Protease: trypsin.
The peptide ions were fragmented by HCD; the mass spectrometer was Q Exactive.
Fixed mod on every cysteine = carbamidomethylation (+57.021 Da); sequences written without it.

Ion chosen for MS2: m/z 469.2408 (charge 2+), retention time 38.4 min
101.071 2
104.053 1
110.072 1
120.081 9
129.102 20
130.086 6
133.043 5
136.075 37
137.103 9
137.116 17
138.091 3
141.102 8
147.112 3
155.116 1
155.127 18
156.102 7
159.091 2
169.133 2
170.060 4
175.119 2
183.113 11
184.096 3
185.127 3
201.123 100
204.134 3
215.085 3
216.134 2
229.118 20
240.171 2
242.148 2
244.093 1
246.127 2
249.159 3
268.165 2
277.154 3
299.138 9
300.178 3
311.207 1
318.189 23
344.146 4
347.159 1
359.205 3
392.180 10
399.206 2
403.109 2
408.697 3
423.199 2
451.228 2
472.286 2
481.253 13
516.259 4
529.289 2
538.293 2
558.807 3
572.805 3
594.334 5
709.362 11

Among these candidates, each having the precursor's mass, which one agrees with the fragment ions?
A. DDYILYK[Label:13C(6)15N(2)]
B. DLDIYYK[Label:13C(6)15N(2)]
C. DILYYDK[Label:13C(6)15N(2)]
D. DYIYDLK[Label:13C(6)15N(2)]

B

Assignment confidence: 0.99
Explained peaks:
mz,ion
201.123,a2
136.075,Imm-Y
318.189,y2
229.118,b2
155.127,y1
137.116,y1-18
481.253,y3
709.362,y5
392.180,int DIY
594.334,y4
344.146,b3
300.178,y2-18
249.159,int IY-28
277.154,int IY